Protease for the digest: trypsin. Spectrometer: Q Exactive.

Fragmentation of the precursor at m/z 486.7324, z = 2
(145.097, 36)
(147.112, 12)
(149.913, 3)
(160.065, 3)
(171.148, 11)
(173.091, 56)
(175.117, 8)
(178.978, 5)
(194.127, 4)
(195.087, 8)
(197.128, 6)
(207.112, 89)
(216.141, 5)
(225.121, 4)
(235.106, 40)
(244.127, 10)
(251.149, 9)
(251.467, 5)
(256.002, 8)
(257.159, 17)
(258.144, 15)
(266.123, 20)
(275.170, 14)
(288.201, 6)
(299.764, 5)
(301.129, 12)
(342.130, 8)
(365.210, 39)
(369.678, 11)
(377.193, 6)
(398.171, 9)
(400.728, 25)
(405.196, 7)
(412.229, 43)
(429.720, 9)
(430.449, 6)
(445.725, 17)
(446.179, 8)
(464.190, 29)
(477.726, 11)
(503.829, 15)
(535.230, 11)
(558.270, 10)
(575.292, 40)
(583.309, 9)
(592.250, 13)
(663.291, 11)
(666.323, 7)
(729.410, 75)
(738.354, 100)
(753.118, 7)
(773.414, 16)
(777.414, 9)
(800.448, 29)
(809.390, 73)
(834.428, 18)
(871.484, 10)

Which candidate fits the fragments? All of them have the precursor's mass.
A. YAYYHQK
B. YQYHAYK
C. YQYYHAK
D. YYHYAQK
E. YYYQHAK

Candidate A: YAYYHQK. Count the b and y ions that match: 10 for A, 5 for B, 3 for C, 5 for D and 3 for E.

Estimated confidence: 0.99
Peak annotations:
  738.354 y5
  207.112 a2
  809.390 y6
  412.229 y3
  575.292 y4
  235.106 b2
  464.190 int. YYH
  266.123 int. HQ
  257.159 y2-H2O
  258.144 y2-NH3
  275.170 y2
  592.250 int. YYHQ
  147.112 y1
  301.129 int. YH
  535.230 int. AYYH
  477.726 precursor-H2O²⁺
  369.678 y5²⁺
  558.270 y4-NH3
  398.171 b3
  405.196 y6²⁺